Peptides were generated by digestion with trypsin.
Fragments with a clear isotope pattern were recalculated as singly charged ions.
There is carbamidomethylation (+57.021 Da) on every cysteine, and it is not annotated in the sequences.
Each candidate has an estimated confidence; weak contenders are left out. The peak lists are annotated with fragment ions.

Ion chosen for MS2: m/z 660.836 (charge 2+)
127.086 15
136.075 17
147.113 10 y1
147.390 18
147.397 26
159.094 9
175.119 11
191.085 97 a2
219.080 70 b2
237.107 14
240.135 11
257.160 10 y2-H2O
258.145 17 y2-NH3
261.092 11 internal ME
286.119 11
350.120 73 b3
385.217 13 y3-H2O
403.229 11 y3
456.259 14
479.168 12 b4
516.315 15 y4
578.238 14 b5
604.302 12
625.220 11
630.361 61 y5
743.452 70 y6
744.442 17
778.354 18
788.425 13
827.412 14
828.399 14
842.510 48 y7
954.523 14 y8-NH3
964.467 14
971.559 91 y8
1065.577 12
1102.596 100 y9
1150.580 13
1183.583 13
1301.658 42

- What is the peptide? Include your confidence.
  M(+15.99)AMEVLNLQQK [99%]

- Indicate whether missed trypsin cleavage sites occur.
  Zero missed sites.